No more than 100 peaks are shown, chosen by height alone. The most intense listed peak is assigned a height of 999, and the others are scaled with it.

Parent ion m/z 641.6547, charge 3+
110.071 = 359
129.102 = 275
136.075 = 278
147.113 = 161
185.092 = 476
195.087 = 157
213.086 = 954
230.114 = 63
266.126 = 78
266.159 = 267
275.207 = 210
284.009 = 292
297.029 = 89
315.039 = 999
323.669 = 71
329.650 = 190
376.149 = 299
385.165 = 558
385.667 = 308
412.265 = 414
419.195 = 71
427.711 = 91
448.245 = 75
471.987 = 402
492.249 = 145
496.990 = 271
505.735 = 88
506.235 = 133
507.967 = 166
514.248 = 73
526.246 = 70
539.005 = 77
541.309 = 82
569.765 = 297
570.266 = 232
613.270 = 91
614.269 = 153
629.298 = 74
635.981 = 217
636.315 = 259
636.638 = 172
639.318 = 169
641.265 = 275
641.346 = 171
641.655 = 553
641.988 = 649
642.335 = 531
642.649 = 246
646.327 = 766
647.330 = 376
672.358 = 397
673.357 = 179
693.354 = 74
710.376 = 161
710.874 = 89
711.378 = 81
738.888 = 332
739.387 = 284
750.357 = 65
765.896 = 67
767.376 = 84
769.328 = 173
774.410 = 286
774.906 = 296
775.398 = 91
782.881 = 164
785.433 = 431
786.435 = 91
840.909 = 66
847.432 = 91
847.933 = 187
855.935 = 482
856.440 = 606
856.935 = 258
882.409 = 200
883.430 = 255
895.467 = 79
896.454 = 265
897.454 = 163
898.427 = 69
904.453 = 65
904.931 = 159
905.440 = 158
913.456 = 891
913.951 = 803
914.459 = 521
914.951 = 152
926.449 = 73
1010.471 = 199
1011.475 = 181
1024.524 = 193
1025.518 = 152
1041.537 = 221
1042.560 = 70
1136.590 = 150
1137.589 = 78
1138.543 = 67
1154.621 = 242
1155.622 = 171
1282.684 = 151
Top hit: PDYAGHQLQQIMEHKK
Chance of being right: 0.99
Modified residues: none
Molecular formula: C84H131N25O25S
Calculated mass: 1921.9469 Da
Taxon: Homo sapiens
Precursor neutral mass: 1921.942 Da
Order taken from the database: none
Matched peaks:
y1 147.113
y2 275.207
y3 412.265
y4 541.309
y5 672.358
y6 785.433
y8 1041.537
y9 1154.621
y10 1282.684
y11++ 710.376
y12++ 738.888
y13++ 774.410
y14++ 855.935
y15++ 913.456
b2 213.086
b3 376.149
b7 769.328
b7++ 385.165
b8 882.409
b9 1010.471
b9++ 505.735
b10 1138.543
b10++ 569.765
y1-H2O 129.102
y7-H2O 895.467
y7-NH3 896.454
y7-H2O++ 448.245
y8-NH3 1024.524
y13-NH3++ 765.896
y14-NH3++ 847.432
y15-H2O++ 904.453
y15-NH3++ 904.931
a2 185.092
precursor-NH3+++ 635.981
precursor+++ 641.655
internal GH 195.087
internal HQ 266.126
internal HK 266.159
internal MEHK 526.246
immonium H 110.071
immonium Y 136.075
b7++ 13C 385.667
b10++ 13C 570.266
precursor-NH3+++ 13C 636.315
precursor+++ 13C 641.988
y5 13C 673.357
y11++ 13C 710.874
y11++ 13C2 711.378
y12++ 13C 739.387
y13++ 13C 774.906
y6 13C 786.435
y14++ 13C 856.440
y14++ 13C2 856.935
y7-NH3 13C 897.454
y15-NH3++ 13C 905.440
y15++ 13C 913.951
y15++ 13C2 914.459
b9 13C 1011.475
y8-NH3 13C 1025.518
y9 13C 1155.622

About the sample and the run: Biological source: Homo sapiens. Digestion of the proteins employed trypsin. Fragmented using HCD.